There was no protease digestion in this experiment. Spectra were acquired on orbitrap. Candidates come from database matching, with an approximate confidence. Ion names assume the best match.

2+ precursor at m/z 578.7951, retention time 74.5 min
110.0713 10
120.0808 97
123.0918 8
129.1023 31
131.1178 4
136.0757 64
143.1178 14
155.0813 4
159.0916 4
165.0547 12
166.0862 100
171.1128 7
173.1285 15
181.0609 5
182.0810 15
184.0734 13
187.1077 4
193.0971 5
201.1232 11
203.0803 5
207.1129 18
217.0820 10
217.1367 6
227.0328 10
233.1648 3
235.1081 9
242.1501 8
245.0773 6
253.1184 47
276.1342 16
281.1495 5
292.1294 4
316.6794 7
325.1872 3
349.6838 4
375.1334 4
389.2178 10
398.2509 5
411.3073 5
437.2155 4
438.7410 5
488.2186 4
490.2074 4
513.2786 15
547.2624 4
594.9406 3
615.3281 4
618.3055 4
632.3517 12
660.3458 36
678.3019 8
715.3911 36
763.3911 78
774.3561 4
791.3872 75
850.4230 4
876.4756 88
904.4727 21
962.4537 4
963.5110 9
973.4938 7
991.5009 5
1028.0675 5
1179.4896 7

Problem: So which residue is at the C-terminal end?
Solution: Phenylalanine (F)

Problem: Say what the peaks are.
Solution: 166.09 is y1 +F, 253.12 is y2 +S, 242.15 is b2 +IQ, 398.25 is b3 +R, 513.28 is b4 +D, 660.35 is b5 +F, 791.39 is b6 +M, 904.47 is b7 +L, 991.50 is b8 +S, 235.11 is y2-H2O, 774.36 is b6-NH3, 973.49 is b8-H2O, 632.35 is a5, 763.39 is a6, 876.48 is a7, 963.51 is a8, 173.13 is int(LS-CO), 201.12 is int(LS), 547.26 is int(QRDF), 120.08 is imm F

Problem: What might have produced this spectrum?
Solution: {"IQRDFMLSF": "99%"}

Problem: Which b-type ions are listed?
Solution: b2, b3, b4, b5, b6, b7 and b8.

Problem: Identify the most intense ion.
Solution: Peak at m/z 166.0862, assigned y1: the last residue (F), charge 1+.